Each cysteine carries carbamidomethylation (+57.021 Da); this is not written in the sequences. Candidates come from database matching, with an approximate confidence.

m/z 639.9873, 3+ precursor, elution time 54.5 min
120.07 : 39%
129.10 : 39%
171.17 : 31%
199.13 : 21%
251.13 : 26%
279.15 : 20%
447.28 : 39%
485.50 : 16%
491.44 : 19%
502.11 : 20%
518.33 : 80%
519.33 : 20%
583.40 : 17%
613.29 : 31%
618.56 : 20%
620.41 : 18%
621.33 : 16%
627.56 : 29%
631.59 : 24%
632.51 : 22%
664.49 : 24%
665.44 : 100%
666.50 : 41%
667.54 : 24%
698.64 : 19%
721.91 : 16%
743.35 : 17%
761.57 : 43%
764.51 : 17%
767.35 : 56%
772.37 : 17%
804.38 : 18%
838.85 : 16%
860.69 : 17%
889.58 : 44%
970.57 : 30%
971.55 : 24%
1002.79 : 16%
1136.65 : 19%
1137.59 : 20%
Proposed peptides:
  VVYEHLNDPSVFAASNR (confident)
Modified residues: none
Monoisotopic mass: 1916.9381 Da
Precursor error: +1.0 ppm
Explained intensity: 48%
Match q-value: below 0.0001
Protein: CBF/Mak21 family protein (TGME49_313990, S8ERA3)
Species: Toxoplasma gondii
Observed mass: 1916.940 Da
Assigned peaks: y4 at 447.28 | y5 at 518.33 | y6 at 665.44 | y7 at 764.51 | y15^2+ at 860.69 | b2 at 199.13 | b4 at 491.44 | b8 at 970.57 | b11^2+ at 627.56 | b14^2+ at 772.37 | b10-H2O at 1136.65 | b11-H2O^2+ at 618.56 | a2 at 171.17 | Imm-F at 120.07 | y5 isotope at 519.33 | y6 isotope at 666.50

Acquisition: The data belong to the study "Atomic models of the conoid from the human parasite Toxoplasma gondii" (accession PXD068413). Taxon: Toxoplasma gondii. Digested with trypsin. Spectra were acquired on Orbitrap Eclipse. The fragment scans are low resolution (about ±0.5 m/z).